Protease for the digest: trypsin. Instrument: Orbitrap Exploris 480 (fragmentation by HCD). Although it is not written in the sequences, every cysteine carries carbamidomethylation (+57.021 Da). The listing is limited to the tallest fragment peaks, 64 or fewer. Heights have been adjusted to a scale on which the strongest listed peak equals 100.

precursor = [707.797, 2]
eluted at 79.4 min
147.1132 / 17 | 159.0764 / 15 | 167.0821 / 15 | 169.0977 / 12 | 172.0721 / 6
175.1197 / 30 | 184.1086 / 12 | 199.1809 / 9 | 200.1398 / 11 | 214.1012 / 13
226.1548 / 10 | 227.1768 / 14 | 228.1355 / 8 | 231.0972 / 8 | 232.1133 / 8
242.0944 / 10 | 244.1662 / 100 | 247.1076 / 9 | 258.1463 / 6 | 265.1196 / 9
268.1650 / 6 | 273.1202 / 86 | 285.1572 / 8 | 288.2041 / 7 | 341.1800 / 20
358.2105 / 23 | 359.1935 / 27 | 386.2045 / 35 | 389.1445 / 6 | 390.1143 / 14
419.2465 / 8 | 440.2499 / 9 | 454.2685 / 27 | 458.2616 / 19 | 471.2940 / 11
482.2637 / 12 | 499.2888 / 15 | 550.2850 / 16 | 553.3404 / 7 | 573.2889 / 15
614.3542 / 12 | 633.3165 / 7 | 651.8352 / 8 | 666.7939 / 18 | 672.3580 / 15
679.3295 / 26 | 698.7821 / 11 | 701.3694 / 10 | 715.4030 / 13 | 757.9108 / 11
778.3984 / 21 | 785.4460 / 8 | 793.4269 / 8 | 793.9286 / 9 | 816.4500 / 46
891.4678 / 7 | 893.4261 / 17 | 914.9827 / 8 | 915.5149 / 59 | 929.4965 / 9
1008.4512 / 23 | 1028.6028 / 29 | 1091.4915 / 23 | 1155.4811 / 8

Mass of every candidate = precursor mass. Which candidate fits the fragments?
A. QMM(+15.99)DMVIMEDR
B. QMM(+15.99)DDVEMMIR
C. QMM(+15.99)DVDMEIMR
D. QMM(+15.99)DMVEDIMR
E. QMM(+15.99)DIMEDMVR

Final answer: B, QMM(+15.99)DDVEMMIR. Tally of matched b and y ions: 4 for A, 9 for B, 6 for C, 5 for D and 4 for E.

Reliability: near certain, 99%
Assigned peaks: {"175.1197": "y1", "232.1133": "a2", "242.0944": "b2-H2O", "288.2041": "y2", "390.1143": "b3-NH3", "419.2465": "y3", "550.2850": "y4", "679.3295": "y5", "778.3984": "y6", "893.4261": "y7", "1008.4512": "y8", "1091.4915": "y9-CH4SO", "1155.4811": "y9"}
Further peaks fit a co-eluting peptide: TGNLLVTTGVVDPK (2+), giving y1 147.1132, b2 159.0764, y2 244.1662, b3 273.1202, y3 359.1935, b4 386.2045, y4 458.2616, b5 499.2888, y6 614.3542, y7 715.4030, y8 816.4500, y9 915.5149, y10 1028.6028